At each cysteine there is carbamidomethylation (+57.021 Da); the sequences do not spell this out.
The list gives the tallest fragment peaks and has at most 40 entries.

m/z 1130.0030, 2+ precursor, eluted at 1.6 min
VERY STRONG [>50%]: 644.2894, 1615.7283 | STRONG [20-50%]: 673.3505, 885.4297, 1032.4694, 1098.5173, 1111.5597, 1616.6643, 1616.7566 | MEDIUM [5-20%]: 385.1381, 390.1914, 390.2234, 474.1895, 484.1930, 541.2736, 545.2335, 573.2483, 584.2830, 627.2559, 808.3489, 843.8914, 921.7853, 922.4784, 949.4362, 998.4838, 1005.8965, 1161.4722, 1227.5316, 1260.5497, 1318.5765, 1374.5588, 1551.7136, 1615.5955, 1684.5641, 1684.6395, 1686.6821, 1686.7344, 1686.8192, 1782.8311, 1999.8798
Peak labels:
y3 +ENK	390.1914
y6 +PVS	673.3505
y8 +PD	885.4297
y9 +M[Oxidation]	1032.4694
y14	1615.7283
y14 2+	808.3489
y15 +A	1686.7344
y15 2+	843.8914
b5	474.1895
b6 +V	573.2483
b7 +A	644.2894
b12	1227.5316
b13 +M[Oxidation]	1374.5588
y14-CH4SO	1551.7136
Candidates:
1. AAESDVAPEEVEM[Oxidation]PDPVSENK (prob. 0.90)
Modifications: oxidation on M13; Formula: C93H147N23O40S; Precursor mass error: +0.8 ppm; Share of listed intensity explained: 52%; Backbone bonds with an ion: 7 of 20; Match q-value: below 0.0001; Precursor neutral mass: 2257.991 Da

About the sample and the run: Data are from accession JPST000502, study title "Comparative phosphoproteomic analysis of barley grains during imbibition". Recorded for this sample: organism: Hordeum vulgare; strain: Golden Promise; material: embryo; extract: phosphopeptide enrichment (HAMMOC, titania). The proteins underwent trypsin digestion. Source instrument: TripleTOF 5600.